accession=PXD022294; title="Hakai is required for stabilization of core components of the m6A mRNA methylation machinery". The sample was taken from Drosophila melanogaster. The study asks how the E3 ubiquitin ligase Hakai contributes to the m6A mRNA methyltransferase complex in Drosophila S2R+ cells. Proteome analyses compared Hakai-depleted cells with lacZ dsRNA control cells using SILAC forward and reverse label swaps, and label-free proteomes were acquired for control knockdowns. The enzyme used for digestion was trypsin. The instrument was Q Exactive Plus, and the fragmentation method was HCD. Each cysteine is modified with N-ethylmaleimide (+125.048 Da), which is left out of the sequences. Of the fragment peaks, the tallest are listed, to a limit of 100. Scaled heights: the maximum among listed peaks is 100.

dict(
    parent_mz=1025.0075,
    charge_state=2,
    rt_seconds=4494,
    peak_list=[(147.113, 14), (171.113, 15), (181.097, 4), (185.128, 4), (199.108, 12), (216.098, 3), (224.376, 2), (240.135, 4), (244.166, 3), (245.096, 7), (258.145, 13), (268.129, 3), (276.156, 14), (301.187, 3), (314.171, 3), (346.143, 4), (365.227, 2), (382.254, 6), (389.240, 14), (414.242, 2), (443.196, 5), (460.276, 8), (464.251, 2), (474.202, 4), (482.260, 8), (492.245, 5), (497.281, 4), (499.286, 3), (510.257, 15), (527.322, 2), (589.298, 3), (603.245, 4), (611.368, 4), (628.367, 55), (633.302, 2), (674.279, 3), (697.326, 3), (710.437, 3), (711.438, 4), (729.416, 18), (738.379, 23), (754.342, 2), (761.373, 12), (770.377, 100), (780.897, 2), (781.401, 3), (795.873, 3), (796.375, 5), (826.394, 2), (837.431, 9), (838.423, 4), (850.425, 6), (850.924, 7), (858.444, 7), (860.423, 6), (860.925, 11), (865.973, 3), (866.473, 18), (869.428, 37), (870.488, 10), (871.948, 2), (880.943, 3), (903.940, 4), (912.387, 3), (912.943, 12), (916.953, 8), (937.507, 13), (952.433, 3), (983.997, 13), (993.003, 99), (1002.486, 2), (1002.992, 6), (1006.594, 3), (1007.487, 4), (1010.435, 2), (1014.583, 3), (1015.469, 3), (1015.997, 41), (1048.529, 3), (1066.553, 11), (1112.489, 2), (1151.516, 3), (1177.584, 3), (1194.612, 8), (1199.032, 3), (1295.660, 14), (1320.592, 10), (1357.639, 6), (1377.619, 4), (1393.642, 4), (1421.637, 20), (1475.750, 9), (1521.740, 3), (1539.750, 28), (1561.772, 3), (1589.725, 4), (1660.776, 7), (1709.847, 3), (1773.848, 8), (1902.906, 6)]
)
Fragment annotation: y1 at 147.113, y2 at 276.156, y3 at 389.240, y4 at 460.276, y6 at 628.367, y7 at 729.416, y8 at 866.473, y9 at 937.507, y10 at 1066.553, y11 at 1194.612, y12 at 1295.660, y14 at 1539.750, y14 2+ at 770.377, y16 2+ at 869.428, y17 2+ at 912.943, b5 at 510.257, b7 at 754.342, b10 at 1112.489, b12 at 1320.592, b13 at 1421.637, b15 at 1589.725, b16 at 1660.776, b17 at 1773.848, b18 at 1902.906, y2-H2O at 258.145, y11-NH3 at 1177.584, y14-CH4SO at 1475.750, y14-H2O at 1521.740, y14-CH4SO 2+ at 738.379, y14-H2O 2+ at 761.373, y16-CH4SO 2+ at 837.431, y16-H2O 2+ at 860.423, y17-CH4SO 2+ at 880.943, y17-H2O 2+ at 903.940, b5-H2O at 492.245, b6-H2O at 589.298, b13-CH4SO at 1357.639, b17-CH4SO at 1709.847, a5 at 482.260, a13 at 1393.642, p-CH4SO 2+ at 993.003, p-H2O 2+ at 1015.997, internal PT-CO at 171.113, internal PT-H2O at 181.097, internal AL at 185.128, internal PT at 199.108, internal PAA at 240.135, internal PM(+15.99) at 245.096, internal ALE at 314.171, internal TPM(+15.99) at 346.143, internal PTPM(+15.99) at 443.196, internal PM(+15.99)TQ at 474.202, internal PM(+15.99)TQE at 603.245, internal PM(+15.99)TQEA at 674.279, y16-H2O 2+ isotope at 860.925
First choice: (-17.03)-QLSPTPM(+15.99)TQEAHTPAALEK
Reliability: secure
Error: +5.8 ppm
Share of listed intensity explained: 82%
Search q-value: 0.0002
Precursor neutral mass: 2048.000 Da
Stretches of unproven order: Q1-L2, P4-T5, P6-M7, P14-A15